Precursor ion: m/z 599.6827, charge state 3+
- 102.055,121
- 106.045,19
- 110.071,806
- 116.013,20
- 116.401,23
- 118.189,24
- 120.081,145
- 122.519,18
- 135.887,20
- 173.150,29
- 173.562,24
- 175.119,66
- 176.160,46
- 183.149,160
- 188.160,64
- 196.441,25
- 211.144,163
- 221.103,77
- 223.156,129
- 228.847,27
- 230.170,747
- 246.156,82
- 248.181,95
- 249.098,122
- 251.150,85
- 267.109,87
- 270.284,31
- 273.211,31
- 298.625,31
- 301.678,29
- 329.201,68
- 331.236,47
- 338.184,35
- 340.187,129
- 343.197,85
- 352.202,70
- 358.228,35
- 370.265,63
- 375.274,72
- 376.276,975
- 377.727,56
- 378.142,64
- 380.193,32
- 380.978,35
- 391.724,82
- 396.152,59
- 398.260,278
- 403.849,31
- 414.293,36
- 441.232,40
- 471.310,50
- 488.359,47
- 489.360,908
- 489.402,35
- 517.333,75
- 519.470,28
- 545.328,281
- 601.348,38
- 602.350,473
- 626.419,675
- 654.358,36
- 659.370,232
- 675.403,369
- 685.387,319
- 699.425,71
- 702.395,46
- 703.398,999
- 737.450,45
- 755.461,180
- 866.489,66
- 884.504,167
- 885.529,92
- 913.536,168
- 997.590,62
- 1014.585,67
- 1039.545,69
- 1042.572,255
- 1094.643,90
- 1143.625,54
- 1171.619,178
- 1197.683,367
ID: [+229.1629]-PAFGTPLEEHLK[+229.1629]
Posterior probability: 0.99
PTMs: a TMT 6/10/11-plex tag on the N-terminus and a TMT 6/10/11-plex tag on K12 | Chemical formula: C78[13C]8H135N17[15N]2O22 | Intensity explained: 79% | Protein: Rho GTPase-activating protein 17 (ARHGAP17, Q68EM7) | Residues whose order the peaks leave open: P1-A2
Interpreted peaks:
102.055  E immonium
110.071  H immonium
120.081  F immonium
183.149  internal-PL-CO
211.144  internal-PL
223.156  internal-HL-CO
230.170  cleaved tag
249.098  internal-EH-H2O
251.150  internal-HL
267.109  internal-EH
340.187  internal-PLE
370.265  a_2
376.276  y_1
378.142  internal-EEH-H2O
380.193  internal-EHL
396.152  internal-EEH
398.260  b_2
441.232  internal-TPLE
489.360  y_2
517.333  a_3
545.328  b_3
602.350  b_4
626.419  y_3
675.403  a_5
685.387  b_5-H2O
703.398  b_5
737.450  y_4-H2O
755.461  y_4
866.489  y_5-H2O
884.504  y_5
913.536  b_7
997.590  y_6
1014.585  a_8
1042.572  b_8
1094.643  y_7
1143.625  a_9
1171.619  b_9

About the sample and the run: Source species: Homo sapiens. Conditions of this sample: material: secretome (cell culture supernatant). Cleaved with trypsin. Instrument of acquisition: Q Exactive.